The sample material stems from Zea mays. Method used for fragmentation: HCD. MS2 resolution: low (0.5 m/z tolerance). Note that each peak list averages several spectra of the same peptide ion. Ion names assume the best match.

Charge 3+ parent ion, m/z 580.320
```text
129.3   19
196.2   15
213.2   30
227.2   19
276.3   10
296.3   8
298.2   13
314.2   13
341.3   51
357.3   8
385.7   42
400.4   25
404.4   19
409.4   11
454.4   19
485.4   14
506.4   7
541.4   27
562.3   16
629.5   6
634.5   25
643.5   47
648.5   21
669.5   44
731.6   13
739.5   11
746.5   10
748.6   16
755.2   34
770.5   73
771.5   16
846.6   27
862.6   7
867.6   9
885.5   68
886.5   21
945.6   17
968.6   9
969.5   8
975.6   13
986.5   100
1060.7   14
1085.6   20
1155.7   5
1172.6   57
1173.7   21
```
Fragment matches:
y3: 404.4
y4: 541.4
y6: 669.5
y7: 770.5
y8: 885.5
y8^3: 296.3
y9: 986.5
y10: 1085.6
y11: 1172.6
y12^2: 643.5
b2: 213.2
b3: 341.3
b4: 454.4
y9-H2O: 968.6
y11-NH3: 1155.7
y12-H2O^2: 634.5
y14-H2O^2: 755.2
y7^2 or y11-H2O^3: 385.7
y7+i: 771.5
y8+i: 886.5
y11+i: 1173.7
Proposed peptide: VLQLISVTDTGAHTQR
Assignment confidence: confident
Modifications: none
Chemical formula: C74H127N23O25
Theoretical neutral mass: 1737.9373 Da
Explained intensity: 68%
Backbone bonds with an ion: 11 of 15
Order not shown by the fragments: V1-L2, G11-A12, T14-R16